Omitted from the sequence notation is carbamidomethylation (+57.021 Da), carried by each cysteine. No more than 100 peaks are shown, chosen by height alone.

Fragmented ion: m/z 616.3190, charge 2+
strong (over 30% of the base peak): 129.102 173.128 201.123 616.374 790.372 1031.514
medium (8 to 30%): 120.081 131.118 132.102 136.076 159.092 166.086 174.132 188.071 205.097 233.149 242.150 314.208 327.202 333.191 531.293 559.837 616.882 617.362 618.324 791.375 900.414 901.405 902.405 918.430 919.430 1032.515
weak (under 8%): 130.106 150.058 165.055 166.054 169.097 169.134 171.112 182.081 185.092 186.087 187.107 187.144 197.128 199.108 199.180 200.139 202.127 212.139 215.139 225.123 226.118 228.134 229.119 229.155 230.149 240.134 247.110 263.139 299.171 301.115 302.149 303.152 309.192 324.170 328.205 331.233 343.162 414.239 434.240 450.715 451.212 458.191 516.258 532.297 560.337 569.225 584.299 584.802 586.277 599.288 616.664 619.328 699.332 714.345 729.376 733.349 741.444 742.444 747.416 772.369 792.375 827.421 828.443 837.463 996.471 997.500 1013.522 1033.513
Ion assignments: 205.097 y1; 333.191 y2; 434.240 y3; 531.293 y4; 618.324 y5; 733.349 y6; 790.372 y7; 918.430 y8; 1031.514 y9; 516.258 y9 2+; 201.123 b2; 314.208 b3; 772.369 y7-H2O; 900.414 y8-H2O; 901.405 y8-NH3; 450.715 y8-H2O 2+; 173.128 a2; 171.112 int PT-CO; 185.092 int SP; 186.087 int QG; 199.108 int PT; 212.139 int TK-H2O; 230.149 int TK; 242.150 int LQ; 299.171 int LQG; 301.115 int QGD; 309.192 int PTK-H2O; 327.202 int PTK; 159.092 Imm-W; 174.132 a2 13C; 202.127 b2 13C; 328.205 int PTK 13C; 451.212 y8-H2O 2+ 13C; 532.297 y4 13C; 619.328 y5 13C; 791.375 y7 13C; 792.375 y7 13C2; 902.405 y8-NH3 13C; 919.430 y8 13C; 1032.515 y9 13C; 1033.513 y9 13C2
ID: SILQGDSPTKW
Chance of being right: 0.99
PTMs: none
Formula: C55H86N14O18
Theoretical neutral mass: 1230.6245 Da
Mass error: -0.8 ppm
Backbone bonds with an ion: 9 of 10
Protein: U2 snRNP-associated SURP motif-containing protein (U2SURP, O15042)
Position in protein: 479-489
Organism: Homo sapiens
Neutral mass: 1230.623 Da

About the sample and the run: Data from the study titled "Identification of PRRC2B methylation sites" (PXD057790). Taxonomy: Homo sapiens. Recorded for this sample: strain: HEK 293T; extract: chymotrypsin digest. Cleaved with chymotrypsin. The instrument in this experiment was Q Exactive; ions were fragmented by HCD.